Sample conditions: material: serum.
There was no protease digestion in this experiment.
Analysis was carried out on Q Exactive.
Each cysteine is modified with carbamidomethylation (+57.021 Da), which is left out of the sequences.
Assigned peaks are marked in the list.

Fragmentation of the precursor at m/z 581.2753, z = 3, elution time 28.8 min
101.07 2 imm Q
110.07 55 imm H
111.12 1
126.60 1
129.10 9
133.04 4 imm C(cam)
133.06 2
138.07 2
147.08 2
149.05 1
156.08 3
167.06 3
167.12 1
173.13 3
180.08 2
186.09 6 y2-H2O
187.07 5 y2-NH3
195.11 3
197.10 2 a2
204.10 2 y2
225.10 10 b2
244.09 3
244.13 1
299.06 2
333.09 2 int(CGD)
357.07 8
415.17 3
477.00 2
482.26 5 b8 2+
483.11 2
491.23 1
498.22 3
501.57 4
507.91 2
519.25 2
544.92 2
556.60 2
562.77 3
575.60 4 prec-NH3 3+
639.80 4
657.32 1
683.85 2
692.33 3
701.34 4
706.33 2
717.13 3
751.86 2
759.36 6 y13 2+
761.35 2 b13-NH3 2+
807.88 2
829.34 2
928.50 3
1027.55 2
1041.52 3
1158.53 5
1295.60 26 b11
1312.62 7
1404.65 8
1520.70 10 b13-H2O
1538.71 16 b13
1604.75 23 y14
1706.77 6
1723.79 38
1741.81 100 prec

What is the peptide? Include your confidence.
{"HSLCPRLVCGDKDQG": "firm, 99%"}

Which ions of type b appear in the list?
b2, b8, b11 and b13.

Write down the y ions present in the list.
y2, y13 and y14.

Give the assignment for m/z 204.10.
The ion y2 gives the peak at m/z 204.10; it corresponds to the last 2 residues (QG), charge 1+.

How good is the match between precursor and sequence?
The theoretical value, m/z 581.2751, yields a relative error of +0.3 ppm.